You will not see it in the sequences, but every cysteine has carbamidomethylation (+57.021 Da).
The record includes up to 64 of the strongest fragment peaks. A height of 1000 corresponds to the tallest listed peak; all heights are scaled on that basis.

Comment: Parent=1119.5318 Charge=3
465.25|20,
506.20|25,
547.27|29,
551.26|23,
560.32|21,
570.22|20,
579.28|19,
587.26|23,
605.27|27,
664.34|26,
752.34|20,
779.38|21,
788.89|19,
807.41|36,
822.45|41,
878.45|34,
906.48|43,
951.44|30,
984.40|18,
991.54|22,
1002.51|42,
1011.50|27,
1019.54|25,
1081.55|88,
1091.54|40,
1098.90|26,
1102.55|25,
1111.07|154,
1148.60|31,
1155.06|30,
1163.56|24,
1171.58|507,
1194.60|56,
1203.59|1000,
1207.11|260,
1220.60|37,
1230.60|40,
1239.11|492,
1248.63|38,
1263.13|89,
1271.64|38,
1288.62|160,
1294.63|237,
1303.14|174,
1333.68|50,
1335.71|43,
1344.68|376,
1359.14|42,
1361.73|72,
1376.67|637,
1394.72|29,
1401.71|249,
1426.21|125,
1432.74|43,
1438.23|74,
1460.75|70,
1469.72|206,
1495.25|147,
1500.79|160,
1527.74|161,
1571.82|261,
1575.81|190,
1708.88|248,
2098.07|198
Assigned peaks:
- y5, 560.32
- y7 +YV, 822.45
- y11, 1288.62
- y12 +L, 1401.71
- y13 +V, 1500.79
- y14 +A, 1571.82
- y15 +H, 1708.88
- y18^2 +GTH, 1002.51
- y20^2 +GT, 1081.55
- y21^2 +M[Oxidation], 1155.06
- y22^2 +P, 1203.59
- y23^2 +A, 1239.11
- y24^2 +Q, 1303.14
- y25^2 +F, 1376.67
- y26^2 +V, 1426.21
- y27^2 +S, 1469.72
- b5, 506.20
- b6 +V, 605.27
- b7 +F, 752.34
- b9 +QA, 951.44
- y22-64^2, 1171.58
- y22-18^2, 1194.60
- y23-64^2, 1207.11
- y23-17^2, 1230.60
- y24-17^2, 1294.63
- y25-64^2, 1344.68
- b6-18, 587.26
Best candidate: GM[Oxidation]VDSVFQAPM[Oxidation]GTGTHHAVLSSYEYVSQGLR (confidence 0.99)
Molecular formula: C145H222N40O48S2
Monoisotopic mass: 3355.5602 Da
Error: +4.0 ppm
Bonds covered: 16 of 30
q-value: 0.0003
Neutral mass: 3355.574 Da
Residues the ladder does not order: G1-D4, G12-T13, G14-H16, S21-E24, Y25-V26, S27-R31

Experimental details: The sample was taken from Arabidopsis thaliana. Conditions of this sample: strain: Col-0; time: 2.5 weeks growth; medium: soil, 16 hour photoperiod. Digestion: trypsin. MS used: Q Exactive.